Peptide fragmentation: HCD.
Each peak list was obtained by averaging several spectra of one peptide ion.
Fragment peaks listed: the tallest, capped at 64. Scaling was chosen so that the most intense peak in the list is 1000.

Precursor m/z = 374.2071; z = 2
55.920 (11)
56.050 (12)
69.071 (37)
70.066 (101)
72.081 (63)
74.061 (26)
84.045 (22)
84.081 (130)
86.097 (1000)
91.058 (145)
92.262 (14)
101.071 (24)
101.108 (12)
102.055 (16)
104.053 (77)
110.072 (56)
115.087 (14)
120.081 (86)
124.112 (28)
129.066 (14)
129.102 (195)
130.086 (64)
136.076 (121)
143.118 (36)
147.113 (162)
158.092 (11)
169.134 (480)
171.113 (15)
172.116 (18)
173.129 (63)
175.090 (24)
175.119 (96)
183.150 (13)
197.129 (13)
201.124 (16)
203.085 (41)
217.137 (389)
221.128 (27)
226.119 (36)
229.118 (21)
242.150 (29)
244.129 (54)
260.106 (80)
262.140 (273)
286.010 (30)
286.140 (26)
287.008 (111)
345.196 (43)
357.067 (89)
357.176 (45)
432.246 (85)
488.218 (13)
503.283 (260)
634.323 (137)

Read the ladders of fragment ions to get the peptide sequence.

The neutral mass is 746.400 Da for the 2+ precursor at m/z 374.2071.

y ions, from the C-terminus, starting at water plus a proton (19.018):
y1 147.113: +128.095 = K
y2 262.140: +115.027 = D
y4 432.246: +170.106 = a gap that fits A + V, or G + L/I (order open)
y5 503.283: +71.037 = A
y6 634.323: +131.040 = M
Delta (MH+ - last y): 113.08 = L/I

Together the steps give LMA[170.106 Da]DK, with each open stretch written as its mass. Read L as L or I.

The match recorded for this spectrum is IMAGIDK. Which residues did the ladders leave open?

170.106 Da is GI, whose residues add up to 170.106.
Calculated mass 746.400 Da; observed 746.400 Da.

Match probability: 99%
Fragment annotation: imm K-NH3 = 84.08, imm L/I = 86.10, int AG-CO = 101.07, imm K = 101.11, imm M = 104.05, int AG = 129.07, y1-H2O+ = 129.10, y1-NH3+ = 130.09, int GI-CO = 143.12, y1+ = 147.11, int GI = 171.11, int MA-CO = 175.09, int ID-CO = 201.12, int MA = 203.09, a2+ = 217.14, int ID = 229.12, int AGI = 242.15, y2-H2O+ = 244.13, int MAG = 260.11, y2+ = 262.14, int GID = 286.14, int AGID = 357.18, y4+ = 432.25, y5+ = 503.28, y6+ = 634.32